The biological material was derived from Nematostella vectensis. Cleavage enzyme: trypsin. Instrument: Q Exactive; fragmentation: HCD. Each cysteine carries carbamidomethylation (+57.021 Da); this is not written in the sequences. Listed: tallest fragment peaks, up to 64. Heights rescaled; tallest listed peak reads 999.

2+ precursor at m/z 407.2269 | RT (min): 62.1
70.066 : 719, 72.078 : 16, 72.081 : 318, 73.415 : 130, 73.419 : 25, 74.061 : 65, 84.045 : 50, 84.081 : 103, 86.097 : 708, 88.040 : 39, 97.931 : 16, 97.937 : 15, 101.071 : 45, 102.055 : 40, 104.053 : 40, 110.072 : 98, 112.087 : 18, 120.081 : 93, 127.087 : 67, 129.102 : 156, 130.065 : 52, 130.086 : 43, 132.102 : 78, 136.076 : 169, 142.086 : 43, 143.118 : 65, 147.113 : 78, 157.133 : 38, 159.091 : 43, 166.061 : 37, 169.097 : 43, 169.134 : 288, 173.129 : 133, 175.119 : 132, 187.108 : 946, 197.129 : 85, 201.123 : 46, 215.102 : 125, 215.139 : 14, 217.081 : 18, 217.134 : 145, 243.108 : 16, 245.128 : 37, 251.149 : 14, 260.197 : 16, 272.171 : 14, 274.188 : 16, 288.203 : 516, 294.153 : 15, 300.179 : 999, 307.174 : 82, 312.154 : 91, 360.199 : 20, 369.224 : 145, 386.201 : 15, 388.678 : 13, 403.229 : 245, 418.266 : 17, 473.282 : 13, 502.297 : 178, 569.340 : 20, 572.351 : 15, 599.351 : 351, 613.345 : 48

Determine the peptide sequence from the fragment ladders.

The precursor m/z of 407.2269 at charge 2+ translates to a neutral mass of 812.439 Da.

From a start of water plus a proton (19.018), the y ions read from the C-terminal end:
y1 175.119: +156.101 = R
y2 288.203: +113.084 = L/I
y3 403.229: +115.026 = D
y4 502.297: +99.068 = V
y5 599.351: +97.054 = P
Remaining mass between the last y ion and MH+: 214.10 = tentatively D + V, order unknown

The b series goes from the N-terminus, and its starting value is a proton (1.007):
b2 215.102: +214.095 = tentatively D + V, order unknown
b3 312.154: +97.052 = P

Partial sequence: <214.095>PVDLR. L stands for leucine or isoleucine, which have the same mass.

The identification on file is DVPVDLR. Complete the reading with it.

Gap 214.095 -> DV (214.095)
Total: 812.439 Da calculated, 812.439 Da from the precursor.

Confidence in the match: 0.98
Peaks accounted for: 300.179 -> y5++ | 187.108 -> a2 | 70.066 -> P immonium | 86.097 -> L/I immonium | 288.203 -> y2 | 599.351 -> y5 | 72.081 -> V immonium | 169.134 -> int VP-CO | 403.229 -> y3 | 502.297 -> y4 | 175.119 -> y1 | 215.102 -> b2 | 312.154 -> b3 | 197.129 -> int VP | 88.040 -> a1 | 112.087 -> R-NH3 immonium | 386.201 -> y3-NH3